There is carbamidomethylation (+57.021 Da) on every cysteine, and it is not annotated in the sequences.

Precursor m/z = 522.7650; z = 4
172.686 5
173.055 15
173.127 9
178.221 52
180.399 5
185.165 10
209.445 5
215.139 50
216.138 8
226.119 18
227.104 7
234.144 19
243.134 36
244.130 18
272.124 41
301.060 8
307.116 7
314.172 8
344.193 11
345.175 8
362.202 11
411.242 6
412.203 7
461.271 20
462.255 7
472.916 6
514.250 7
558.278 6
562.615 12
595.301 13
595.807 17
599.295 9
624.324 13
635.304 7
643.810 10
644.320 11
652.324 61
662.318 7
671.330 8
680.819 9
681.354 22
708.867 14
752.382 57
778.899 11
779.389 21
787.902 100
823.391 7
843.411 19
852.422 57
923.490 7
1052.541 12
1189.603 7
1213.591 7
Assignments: 173.055 b(2)+, 215.139 internal-IE-CO, 216.138 y(2)-H2O+, 234.144 y(2)+, 243.134 internal-IE, 244.130 a(3)+, 272.124 b(3)+, 314.172 internal-IEA, 344.193 y(3)-H2O+, 345.175 y(3)-NH3+, 362.202 y(3)+, 461.271 y(4)+, 462.255 y(7)++, 472.916 y(11)+++, 514.250 b(5)+, 595.301 y(9)++, 595.807 y(9)++ isotope, 643.810 y(10)-NH3++, 652.324 y(10)++, 681.354 y(6)+, 708.867 y(11)++, 752.382 y(12)++, 778.899 y(13)-H2O++, 779.389 y(13)-NH3++, 787.902 y(13)++, 843.411 y(14)-H2O++, 852.422 y(14)++, 923.490 y(7)+, 1052.541 y(8)+, 1189.603 y(9)+
Candidates, best first:
#1 DGVIEASINHEK(+114.04)GYVQSK (confidence 99%)
Mods: a diglycine remnant of ubiquitin on K12
Monoisotopic mass: 2087.0283 Da
Precursor error: +1.2 ppm
Share of listed intensity explained: 75%
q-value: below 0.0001
Protein: 26S proteasome non-ATPase regulatory subunit 3 (PSMD3, O43242)
Residues: 444-461
Organism: Homo sapiens
Precursor neutral mass: 2087.031 Da
Stretches of unproven order: D1-G2, G13-Y14, S17-K18

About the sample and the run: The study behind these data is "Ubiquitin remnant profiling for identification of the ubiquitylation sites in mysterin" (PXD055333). This sample is of Homo sapiens origin. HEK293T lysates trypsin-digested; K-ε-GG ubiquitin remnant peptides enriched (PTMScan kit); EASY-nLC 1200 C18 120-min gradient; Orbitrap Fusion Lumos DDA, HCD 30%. The digesting enzyme was trypsin. These are HCD spectra acquired on Orbitrap Fusion Lumos.